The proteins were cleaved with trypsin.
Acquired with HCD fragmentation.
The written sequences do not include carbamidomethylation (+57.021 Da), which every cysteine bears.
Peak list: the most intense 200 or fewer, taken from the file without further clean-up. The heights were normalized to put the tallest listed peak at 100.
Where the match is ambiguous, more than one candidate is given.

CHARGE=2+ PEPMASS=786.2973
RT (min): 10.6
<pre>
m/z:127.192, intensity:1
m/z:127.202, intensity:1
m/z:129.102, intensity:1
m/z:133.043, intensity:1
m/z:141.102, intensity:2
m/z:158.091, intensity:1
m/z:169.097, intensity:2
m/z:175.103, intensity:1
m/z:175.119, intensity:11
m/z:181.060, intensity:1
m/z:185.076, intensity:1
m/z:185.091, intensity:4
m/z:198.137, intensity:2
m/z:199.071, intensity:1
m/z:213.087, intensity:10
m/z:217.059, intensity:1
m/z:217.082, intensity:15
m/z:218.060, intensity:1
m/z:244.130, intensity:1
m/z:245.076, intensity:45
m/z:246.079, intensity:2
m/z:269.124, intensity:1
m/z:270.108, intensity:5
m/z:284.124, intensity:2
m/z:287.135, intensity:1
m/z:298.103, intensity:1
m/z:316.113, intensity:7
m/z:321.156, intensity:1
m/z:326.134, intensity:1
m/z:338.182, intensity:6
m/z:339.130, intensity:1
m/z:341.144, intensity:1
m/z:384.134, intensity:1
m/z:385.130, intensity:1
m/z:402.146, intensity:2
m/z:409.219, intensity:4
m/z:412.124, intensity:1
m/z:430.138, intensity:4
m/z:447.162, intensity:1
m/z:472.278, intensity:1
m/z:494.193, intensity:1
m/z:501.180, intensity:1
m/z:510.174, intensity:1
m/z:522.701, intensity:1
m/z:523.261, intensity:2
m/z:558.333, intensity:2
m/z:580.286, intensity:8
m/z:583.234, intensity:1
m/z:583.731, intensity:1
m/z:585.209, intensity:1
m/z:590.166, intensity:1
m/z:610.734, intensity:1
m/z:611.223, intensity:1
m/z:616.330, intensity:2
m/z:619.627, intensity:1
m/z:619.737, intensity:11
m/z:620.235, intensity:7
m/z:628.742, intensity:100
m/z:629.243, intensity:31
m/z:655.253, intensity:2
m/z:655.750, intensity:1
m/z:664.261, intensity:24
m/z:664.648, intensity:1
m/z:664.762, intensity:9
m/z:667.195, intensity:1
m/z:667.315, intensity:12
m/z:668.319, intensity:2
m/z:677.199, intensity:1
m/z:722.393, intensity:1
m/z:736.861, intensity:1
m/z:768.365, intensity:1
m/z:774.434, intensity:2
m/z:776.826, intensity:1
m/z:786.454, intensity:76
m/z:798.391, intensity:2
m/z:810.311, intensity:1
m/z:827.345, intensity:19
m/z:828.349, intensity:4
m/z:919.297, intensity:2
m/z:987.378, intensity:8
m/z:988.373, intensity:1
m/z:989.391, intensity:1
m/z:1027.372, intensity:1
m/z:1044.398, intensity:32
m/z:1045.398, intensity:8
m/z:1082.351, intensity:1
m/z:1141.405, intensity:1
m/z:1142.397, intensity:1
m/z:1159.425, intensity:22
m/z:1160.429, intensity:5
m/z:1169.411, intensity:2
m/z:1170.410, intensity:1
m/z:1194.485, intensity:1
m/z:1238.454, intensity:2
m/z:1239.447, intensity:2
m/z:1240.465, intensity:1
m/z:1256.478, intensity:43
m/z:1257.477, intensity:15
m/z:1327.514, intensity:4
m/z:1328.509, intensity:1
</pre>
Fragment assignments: 133.043 is imm C(cam), 141.102 is int. AP-CO, 158.091 is y1-NH3, 169.097 is int. AP, 175.119 is y1, 185.091 is int. PD-CO, 213.087 is int. PD, 217.082 is a2, 218.060 is int. GC, 245.076 is b2, 246.079 is b2 M+1, 270.108 is int. PDG, 284.124 is int. APD, 298.103 is b3-H2O, 316.113 is b3, 321.156 is y2-NH3, 338.182 is y2, 341.144 is int. APDG, 409.219 is y3, 430.138 is int. PDGC, 494.193 is y8++, 522.701 is y9++, 523.261 is y4, 580.286 is y5, 585.209 is b6, 590.166 is int. PDGCC, 619.737 is y11-H2O++, 620.235 is y11-H2O++ M+1, 628.742 is y11++, 629.243 is y11++ M+1, 655.253 is y12-H2O++, 655.750 is y12-H2O++ M+1, 664.261 is y12++, 664.762 is y12++ M+1, 667.315 is y6, 668.319 is y6 M+1, 677.199 is int. PDGCCS, 827.345 is y7, 828.349 is y7 M+1, 987.378 is y8, 988.373 is y8 M+1, 1027.372 is y9-NH3, 1044.398 is y9, 1045.398 is y9 M+1, 1141.405 is y10-H2O, 1142.397 is y10-NH3, 1159.425 is y10, 1160.429 is y10 M+1, 1239.447 is y11-NH3, 1256.478 is y11, 1257.477 is y11 M+1, 1327.514 is y12, 1328.509 is y12 M+1
Possible peptides:
1. DEAPDGCCSGNAYR (99%)
Modifications: only the fixed ones | Matched intensity: 81% | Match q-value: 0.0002 | Precursor neutral mass: 1570.580 Da | Order taken from the database: D1-E2